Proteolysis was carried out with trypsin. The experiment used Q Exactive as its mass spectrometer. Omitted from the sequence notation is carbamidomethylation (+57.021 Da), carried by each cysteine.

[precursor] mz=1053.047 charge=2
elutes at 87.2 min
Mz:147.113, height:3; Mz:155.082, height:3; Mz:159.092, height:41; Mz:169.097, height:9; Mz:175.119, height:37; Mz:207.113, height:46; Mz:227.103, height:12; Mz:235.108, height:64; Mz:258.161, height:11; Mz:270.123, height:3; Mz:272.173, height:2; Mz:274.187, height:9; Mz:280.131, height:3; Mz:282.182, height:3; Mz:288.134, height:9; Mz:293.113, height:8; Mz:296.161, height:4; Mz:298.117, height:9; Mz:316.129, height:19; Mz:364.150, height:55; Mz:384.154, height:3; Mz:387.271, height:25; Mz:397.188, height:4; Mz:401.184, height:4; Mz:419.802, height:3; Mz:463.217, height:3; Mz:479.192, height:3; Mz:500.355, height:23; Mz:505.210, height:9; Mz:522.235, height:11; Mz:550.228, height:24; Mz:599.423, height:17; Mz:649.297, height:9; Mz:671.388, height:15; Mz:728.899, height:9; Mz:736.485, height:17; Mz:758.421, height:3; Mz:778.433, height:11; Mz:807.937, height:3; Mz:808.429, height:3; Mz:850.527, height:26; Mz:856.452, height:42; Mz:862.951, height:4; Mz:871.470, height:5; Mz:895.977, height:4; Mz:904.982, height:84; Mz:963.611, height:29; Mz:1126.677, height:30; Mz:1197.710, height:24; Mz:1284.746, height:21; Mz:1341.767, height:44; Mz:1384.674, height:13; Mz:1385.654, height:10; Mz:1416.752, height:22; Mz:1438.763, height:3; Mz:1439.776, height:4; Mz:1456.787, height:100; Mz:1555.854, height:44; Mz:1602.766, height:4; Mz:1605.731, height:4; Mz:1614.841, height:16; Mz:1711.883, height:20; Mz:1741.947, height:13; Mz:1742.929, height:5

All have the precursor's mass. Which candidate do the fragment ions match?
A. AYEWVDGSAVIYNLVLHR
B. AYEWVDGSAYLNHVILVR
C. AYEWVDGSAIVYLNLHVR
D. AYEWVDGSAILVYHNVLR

B fits best. In terms of matched b and y ions, the counts are 16 for A, 24 for B, 17 for C and 17 for D.

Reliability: firm
Peaks accounted for:
* 159.092 = imm W
* 175.119 = y1+
* 207.113 = a2+
* 235.108 = b2+
* 274.187 = y2+
* 288.134 = internal-EW-CO
* 293.113 = internal-YE
* 298.117 = internal-EW-H2O
* 316.129 = internal-EW
* 364.150 = b3+
* 387.271 = y3+
* 401.184 = internal-WVD
* 479.192 = internal-YEW
* 500.355 = y4+
* 522.235 = a4+
* 550.228 = b4+
* 599.423 = y5+
* 649.297 = b5+
* 671.388 = y12++
* 728.899 = y13++
* 736.485 = y6+
* 778.433 = y14++
* 850.527 = y7+
* 862.951 = y15-NH3++
* 871.470 = y15++
* 963.611 = y8+
* 1126.677 = y9+
* 1197.710 = y10+
* 1284.746 = y11+
* 1341.767 = y12+
* 1438.763 = y13-H2O+
* 1439.776 = y13-NH3+
* 1456.787 = y13+
* 1555.854 = y14+
* 1605.731 = b14+
* 1741.947 = y15+